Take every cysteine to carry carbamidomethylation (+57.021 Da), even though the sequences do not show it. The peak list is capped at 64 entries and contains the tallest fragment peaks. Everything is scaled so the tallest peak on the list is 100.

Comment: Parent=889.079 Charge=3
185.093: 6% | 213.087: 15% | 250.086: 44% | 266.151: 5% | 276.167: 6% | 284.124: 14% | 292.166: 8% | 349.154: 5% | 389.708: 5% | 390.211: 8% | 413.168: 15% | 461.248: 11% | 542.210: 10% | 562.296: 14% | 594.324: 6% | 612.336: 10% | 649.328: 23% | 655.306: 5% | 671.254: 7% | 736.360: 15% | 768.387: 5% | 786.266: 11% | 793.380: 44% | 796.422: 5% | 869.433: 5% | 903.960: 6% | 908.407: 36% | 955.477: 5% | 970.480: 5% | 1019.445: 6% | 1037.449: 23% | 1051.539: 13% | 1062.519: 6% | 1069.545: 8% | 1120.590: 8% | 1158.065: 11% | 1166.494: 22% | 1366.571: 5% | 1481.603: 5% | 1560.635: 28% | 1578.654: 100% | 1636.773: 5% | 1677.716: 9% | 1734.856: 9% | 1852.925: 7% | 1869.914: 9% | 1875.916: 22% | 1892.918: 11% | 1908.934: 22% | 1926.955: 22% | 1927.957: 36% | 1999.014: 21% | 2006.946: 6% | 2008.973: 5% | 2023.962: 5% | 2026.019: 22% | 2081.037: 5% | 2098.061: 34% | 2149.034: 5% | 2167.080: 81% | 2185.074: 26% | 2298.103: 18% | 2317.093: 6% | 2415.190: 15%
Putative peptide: SSPSVGSALTTVPDAEEEDGSSTANTR, good
Mods: none; Elemental formula: C106H173N31O49; Calculated monoisotopic mass: 2664.1998 Da
Fragment ions:
y(2) +TR 276.167
y(3) +N 390.211
y(4) +A 461.248
y(5) +T 562.296
y(6) +S 649.328
y(7) +S 736.360
y(8) +G 793.380
y(9) +D 908.407
y(10) +E 1037.449
y(11) +E 1166.494
y(13) +AE 1366.571
y(14) +D 1481.603
y(15) +P 1578.654
y(16) +V 1677.716
y(10)-H2O 1019.445
y(15)-H2O 1560.635
b(8)-H2O 655.306
b(9)-H2O 768.387
b(10)-H2O 869.433
b(11)-H2O 970.480
b(12)-H2O 1069.545
int(PDA) 284.124
int(PDAE) 413.168
int(PDAEE) 542.210
int(PDAEEE) 671.254

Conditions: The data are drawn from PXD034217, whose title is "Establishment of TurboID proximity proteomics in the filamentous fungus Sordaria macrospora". The sample was taken from Sordaria macrospora. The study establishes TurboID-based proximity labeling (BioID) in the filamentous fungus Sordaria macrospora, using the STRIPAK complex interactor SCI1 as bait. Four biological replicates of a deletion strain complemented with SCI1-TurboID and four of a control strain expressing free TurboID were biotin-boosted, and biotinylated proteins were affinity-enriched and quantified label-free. Sample conditions: material: mycelium; medium: Sordaria Westergaard's medium with 50 nM biotin and 40 mg/L arginine; time: 4 days growth; treatment: biotin boost 10 µM, 30 min; extract: biotin affinity purification (Strep-Tactin). Proteins were digested with trypsin. The instrument in this experiment was Q Exactive HF. Charge deconvolution was applied to those fragments whose charge was readable.